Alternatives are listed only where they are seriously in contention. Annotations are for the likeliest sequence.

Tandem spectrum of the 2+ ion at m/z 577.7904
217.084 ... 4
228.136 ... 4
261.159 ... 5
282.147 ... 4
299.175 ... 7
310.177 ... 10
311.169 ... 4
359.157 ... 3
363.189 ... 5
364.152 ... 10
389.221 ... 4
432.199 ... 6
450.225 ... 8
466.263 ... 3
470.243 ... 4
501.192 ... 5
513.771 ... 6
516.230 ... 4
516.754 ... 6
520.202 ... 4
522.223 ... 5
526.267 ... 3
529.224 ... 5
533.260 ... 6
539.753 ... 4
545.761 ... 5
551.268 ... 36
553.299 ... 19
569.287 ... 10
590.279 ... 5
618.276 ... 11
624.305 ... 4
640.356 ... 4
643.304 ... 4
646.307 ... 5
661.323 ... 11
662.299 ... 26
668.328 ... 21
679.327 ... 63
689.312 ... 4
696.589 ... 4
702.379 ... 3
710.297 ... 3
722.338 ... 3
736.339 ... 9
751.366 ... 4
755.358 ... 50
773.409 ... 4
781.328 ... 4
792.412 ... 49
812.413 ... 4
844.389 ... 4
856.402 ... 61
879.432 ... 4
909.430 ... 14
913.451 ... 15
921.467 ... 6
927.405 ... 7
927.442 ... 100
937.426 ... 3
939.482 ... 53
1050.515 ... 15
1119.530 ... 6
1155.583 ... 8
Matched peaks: 310.177 = y2 +YK, 466.263 = y4 +GV, 553.299 = y5 +S, 668.328 = y6 +D, 755.358 = y7 +S, 856.402 = y8 +T, 927.442 = y9 +A, 228.136 = b2 +NL, 299.175 = b3 +A, 689.312 = b7, 909.430 = y9-H2O, 282.147 = b3-NH3, 359.157 = int DSGV
Match: NLATSDSGVYK
How sure: 0.99
Mods: none
Chemical formula: C49H79N13O19
Bond coverage: 7 of 10
Precursor neutral mass: 1153.566 Da
Stretches of unproven order: N1-L2, G8-V9, Y10-K11

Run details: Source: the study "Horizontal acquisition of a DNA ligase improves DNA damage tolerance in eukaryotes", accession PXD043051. The analysed material came from Adineta vaga. Proteolytic enzyme: trypsin. Data acquired on timsTOF Pro.